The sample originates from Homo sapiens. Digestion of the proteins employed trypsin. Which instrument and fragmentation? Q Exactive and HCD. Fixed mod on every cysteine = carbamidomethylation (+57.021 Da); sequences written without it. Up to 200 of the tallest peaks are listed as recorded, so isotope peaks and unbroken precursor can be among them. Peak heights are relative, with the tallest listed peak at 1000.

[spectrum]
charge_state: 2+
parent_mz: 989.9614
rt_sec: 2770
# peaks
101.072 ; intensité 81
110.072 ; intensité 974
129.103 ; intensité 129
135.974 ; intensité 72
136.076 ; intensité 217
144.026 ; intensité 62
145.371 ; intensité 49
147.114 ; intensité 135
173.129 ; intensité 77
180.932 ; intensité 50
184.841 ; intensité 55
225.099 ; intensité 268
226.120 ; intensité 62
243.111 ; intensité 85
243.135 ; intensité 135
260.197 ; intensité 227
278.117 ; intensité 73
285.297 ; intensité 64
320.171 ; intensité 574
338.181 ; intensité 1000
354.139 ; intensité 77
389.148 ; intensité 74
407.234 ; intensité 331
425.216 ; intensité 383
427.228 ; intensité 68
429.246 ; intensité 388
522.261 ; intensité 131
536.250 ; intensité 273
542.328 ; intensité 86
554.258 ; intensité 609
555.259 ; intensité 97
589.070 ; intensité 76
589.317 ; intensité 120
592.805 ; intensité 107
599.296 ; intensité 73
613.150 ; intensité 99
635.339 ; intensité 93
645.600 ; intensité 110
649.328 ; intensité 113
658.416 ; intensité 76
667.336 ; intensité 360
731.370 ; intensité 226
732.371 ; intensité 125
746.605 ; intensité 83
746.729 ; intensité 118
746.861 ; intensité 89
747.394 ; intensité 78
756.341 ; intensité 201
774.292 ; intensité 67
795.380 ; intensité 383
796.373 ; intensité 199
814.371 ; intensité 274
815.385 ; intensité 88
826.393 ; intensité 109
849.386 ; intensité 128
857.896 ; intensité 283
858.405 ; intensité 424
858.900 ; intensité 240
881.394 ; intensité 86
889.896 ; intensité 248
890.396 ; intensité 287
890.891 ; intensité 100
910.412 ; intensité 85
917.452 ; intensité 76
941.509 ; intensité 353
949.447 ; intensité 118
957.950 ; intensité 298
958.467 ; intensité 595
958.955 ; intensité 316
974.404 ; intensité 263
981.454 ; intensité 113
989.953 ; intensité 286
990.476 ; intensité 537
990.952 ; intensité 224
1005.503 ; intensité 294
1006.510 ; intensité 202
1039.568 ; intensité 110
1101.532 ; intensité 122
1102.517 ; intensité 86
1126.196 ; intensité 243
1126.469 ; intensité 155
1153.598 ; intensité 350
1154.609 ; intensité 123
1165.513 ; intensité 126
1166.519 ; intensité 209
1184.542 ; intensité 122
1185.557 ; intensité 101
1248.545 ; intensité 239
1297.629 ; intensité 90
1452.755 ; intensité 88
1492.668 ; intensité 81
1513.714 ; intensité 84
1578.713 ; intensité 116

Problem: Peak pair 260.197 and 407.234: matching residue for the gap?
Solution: Observed 147.037, residue mass 147.035, matched to methionine (M) with oxidation.

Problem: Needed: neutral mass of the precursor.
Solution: In daltons, 1977.908, from (m/z − 1.00728) × 2.

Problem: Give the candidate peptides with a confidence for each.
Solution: SLHSELM(+15.99)CPICLDM(+15.99)LK
ID confidence: firm, 99%

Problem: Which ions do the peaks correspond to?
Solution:
b(3): 338.181
H immonium: 110.072
b(5): 554.258
b(3)-H2O: 320.171
y(14)-CH4SO++ isotope: 858.405
b(4): 425.216
y(6): 795.380
b(6): 667.336
y(8)-CH4SO: 941.509
y(3): 407.234
y(8): 1005.503
y(14)++ isotope: 890.396
precursor++: 989.953
y(14)-CH4SO++: 857.896
b(7): 814.371
b(5)-H2O: 536.250
int HS: 225.099
b(8): 974.404
y(14)++: 889.896
y(14)-CH4SO++ 2nd isotope: 858.900
y(2): 260.197
y(6)-CH4SO: 731.370
b(10)-H2O: 1166.519
y(8) isotope: 1006.510
b(7)-H2O: 796.373
y(1): 147.114
int EL: 243.135
y(4): 522.261
y(1)-H2O: 129.103
y(6)-CH4SO isotope: 732.371
b(10): 1184.542
precursor-NH3++: 981.454
b(6)-H2O: 649.328
y(14)++ 2nd isotope: 890.891
b(5) isotope: 555.259
y(5): 635.339
y(14)-NH3++: 881.394
b(8)-CH4SO: 910.412
int HSE: 354.139
a(2): 173.129
int CLD: 389.148

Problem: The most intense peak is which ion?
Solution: At m/z 338.181: b(3), corresponding to the first 3 residues (SLH), charge 1+.